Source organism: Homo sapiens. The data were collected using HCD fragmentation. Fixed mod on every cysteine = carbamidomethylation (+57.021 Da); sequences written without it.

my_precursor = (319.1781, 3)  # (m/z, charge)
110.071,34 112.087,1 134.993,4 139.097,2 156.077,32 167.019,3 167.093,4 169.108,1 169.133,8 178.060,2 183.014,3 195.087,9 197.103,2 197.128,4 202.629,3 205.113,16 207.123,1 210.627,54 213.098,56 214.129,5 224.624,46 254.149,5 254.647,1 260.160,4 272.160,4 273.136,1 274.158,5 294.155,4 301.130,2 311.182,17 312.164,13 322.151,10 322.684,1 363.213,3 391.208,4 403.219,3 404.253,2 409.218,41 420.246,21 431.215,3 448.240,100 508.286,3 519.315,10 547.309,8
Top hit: RGPHVPVGH (confident, 99%)
Molecular formula: C42H66N16O10
Calculated mass: 954.5148 Da
Precursor error: -2.4 ppm
Protein: Protein C1orf43 (C1orf43, Q9BWL3)
Residues: 44-52
Residues the ladder does not order: R1-G2
What each peak is: 110.07 immonium H, 112.09 immonium R-NH3, 156.08 y1, 169.13 int(VP-CO), 195.09 y2-H2O, 197.10 b2-NH3, 197.13 int(VP), 205.11 y4 2+, 213.10 y2, 214.13 b2, 224.62 b4 2+, 254.15 int(PVG), 254.65 y5 2+, 274.16 b5 2+, 294.16 b3-NH3, 311.18 b3, 312.16 y3, 322.68 b6 2+, 363.21 b7-H2O 2+, 391.21 y4-H2O, 409.22 y4, 420.25 a4, 431.22 b4-NH3, 448.24 b4, 508.29 y5, 519.32 a5, 547.31 b5